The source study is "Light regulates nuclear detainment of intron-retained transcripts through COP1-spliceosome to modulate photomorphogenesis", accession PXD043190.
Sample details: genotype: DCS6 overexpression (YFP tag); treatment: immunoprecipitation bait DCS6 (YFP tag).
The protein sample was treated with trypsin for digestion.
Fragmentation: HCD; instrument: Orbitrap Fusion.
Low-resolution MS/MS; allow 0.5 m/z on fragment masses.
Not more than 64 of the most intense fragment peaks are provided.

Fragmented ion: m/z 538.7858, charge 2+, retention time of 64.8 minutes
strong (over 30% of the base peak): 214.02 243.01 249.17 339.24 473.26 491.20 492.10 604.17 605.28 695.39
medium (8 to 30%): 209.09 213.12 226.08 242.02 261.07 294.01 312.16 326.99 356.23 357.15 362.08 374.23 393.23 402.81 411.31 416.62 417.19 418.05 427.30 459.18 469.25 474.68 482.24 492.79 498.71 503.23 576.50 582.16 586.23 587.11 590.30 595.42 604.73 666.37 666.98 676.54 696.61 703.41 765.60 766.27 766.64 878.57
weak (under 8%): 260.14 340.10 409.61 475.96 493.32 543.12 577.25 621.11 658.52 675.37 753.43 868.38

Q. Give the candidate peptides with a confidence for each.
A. TM[Oxidation]LEIVNQL (confident, 99%)

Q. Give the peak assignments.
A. 260.14 = y2+, 374.23 = y3+, 473.26 = y4+, 249.17 = b2+, 362.08 = b3+, 491.20 = b4+, 604.17 = b5+, 703.41 = b6+, 356.23 = y3-H2O+, 675.37 = a6+, 586.23 = y5+ or b5-H2O+

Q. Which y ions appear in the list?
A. y2, y3 and y4.

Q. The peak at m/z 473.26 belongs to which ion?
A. The annotation at m/z 473.26 is y4+, which stands for the last 4 residues (VNQL), charge 1+.

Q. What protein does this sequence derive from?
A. 26S proteasome regulatory subunit 7 homolog A (RPT1A, Q9SSB5), residues 291 to 299.